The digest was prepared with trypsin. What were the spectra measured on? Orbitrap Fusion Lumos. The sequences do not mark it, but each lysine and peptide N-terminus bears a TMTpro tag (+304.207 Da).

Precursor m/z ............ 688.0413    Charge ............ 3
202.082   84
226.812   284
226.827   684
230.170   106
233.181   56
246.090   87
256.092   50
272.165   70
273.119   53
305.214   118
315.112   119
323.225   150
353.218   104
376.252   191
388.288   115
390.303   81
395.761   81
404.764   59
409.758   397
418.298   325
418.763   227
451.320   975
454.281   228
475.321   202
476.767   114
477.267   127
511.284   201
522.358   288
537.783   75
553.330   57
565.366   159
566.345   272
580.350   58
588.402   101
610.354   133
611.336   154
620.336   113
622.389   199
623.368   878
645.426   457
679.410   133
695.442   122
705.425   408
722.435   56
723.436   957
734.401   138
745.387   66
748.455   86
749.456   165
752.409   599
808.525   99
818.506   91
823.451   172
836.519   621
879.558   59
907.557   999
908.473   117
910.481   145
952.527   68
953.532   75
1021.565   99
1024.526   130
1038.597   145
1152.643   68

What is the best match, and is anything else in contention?
1. LFGTLAMNSAEGDK, probability 99%

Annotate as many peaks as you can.
202.082 -> internal-NS, 246.090 -> internal-MN, 273.119 -> internal-NSA, 305.214 -> intact tag, 390.303 -> a1, 418.298 -> b1, 451.320 -> y1, 565.366 -> b2, 566.345 -> y2, 622.389 -> b3, 623.368 -> y3, 695.442 -> a4, 705.425 -> b4-H2O, 723.436 -> b4, 734.401 -> y4-H2O, 752.409 -> y4, 808.525 -> a5, 818.506 -> b5-H2O, 823.451 -> y5, 836.519 -> b5, 879.558 -> a6, 907.557 -> b6, 910.481 -> y6, 1024.526 -> y7, 1038.597 -> b7, 1152.643 -> b8

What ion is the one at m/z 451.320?
Identity of m/z 451.320: y1 - the last residue (K), charge 1+.